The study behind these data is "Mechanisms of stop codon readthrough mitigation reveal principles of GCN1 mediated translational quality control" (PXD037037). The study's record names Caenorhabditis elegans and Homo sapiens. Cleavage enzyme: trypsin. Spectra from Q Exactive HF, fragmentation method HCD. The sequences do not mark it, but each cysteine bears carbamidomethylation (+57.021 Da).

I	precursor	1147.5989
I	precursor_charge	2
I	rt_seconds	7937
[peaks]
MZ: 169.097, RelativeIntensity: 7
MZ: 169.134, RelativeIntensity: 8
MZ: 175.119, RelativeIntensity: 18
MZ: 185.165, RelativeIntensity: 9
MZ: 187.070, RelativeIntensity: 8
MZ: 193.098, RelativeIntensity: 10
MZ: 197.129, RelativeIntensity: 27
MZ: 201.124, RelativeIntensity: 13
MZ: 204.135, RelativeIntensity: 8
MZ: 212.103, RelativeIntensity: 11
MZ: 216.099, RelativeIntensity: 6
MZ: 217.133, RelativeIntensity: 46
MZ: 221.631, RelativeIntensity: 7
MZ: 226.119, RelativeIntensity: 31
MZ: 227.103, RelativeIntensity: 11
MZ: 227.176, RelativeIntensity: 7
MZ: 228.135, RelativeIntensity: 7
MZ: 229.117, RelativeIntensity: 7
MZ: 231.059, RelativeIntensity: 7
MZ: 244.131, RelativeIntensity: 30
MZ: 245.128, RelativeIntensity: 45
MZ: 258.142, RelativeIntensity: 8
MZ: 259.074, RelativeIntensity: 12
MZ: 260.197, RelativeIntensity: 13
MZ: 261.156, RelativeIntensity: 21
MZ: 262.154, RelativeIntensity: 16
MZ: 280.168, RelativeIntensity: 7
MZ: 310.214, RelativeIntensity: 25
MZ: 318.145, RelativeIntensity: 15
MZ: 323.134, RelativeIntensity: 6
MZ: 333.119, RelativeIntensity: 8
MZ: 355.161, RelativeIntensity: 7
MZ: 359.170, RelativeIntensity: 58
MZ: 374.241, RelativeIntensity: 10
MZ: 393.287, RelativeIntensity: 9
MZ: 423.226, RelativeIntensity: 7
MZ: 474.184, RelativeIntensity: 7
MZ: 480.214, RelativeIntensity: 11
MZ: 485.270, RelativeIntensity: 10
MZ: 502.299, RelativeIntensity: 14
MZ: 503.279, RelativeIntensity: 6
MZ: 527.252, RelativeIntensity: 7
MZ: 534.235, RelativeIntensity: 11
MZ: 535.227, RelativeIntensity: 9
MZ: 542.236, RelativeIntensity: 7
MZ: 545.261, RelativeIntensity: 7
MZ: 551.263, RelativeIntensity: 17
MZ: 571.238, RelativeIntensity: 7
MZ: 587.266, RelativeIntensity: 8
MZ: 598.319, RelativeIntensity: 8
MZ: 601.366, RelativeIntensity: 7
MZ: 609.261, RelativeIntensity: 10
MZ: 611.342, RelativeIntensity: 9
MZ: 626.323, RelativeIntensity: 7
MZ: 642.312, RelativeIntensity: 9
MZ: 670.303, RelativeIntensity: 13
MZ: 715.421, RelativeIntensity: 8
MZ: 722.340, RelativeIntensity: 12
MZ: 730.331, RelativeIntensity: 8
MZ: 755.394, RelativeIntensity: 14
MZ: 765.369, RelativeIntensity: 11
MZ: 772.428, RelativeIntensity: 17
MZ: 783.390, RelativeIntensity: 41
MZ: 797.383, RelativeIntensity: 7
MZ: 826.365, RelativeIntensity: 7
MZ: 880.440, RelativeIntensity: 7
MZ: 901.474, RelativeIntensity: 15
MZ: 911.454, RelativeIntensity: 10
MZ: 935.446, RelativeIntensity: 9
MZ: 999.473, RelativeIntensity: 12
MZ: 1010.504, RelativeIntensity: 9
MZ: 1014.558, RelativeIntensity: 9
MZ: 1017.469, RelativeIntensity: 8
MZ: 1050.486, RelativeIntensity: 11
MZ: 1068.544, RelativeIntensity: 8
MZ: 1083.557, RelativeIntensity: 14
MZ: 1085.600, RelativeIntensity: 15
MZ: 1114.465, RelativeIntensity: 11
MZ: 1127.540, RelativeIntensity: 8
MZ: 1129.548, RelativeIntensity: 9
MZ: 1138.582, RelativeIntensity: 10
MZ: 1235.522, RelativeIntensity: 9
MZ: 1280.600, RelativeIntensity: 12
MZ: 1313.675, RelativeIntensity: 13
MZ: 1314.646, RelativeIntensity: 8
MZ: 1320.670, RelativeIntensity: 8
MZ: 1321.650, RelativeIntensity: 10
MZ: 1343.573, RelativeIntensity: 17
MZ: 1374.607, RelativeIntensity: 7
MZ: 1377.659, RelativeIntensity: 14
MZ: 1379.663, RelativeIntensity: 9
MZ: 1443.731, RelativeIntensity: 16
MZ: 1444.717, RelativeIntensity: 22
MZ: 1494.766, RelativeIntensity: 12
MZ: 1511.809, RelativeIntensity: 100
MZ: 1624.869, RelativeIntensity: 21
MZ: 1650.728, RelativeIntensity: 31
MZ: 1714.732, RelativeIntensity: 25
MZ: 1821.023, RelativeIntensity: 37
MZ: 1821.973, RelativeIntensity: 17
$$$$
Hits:
  DDDKPVLPESLALEGNVQLNK - near certain
Monoisotopic mass: 2293.1802 Da; Precursor error: +1.3 ppm; Share of listed intensity explained: 34%; Bonds covered: 15 of 20; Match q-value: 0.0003; Protein: Guanine nucleotide-binding protein-like 3 homolog (nst-1, Q21086); Location: 498-518; Order not shown by the fragments: D3-K4, E9-L11, N20-K21
Fragment annotation: y2 = 261.156, y3 = 374.241, y4 = 502.299, y5 = 601.366, y6 = 715.421, y7 = 772.428, y8 = 901.474, y9 = 1014.558, y10 = 1085.600, y14 = 1511.809, y15 = 1624.869, y17 = 1821.023, b2 = 231.059, b4 = 474.184, b5 = 571.238, b6 = 670.303, b7 = 783.390, b8 = 880.440, y2-NH3 = 244.131, y4-NH3 = 485.270, y7-NH3 = 755.394, y14-NH3 = 1494.766, b7-H2O = 765.369, a6 = 642.312, parent-H2O 2+ = 1138.582, PVL internal = 310.214, PESLAL internal = 611.342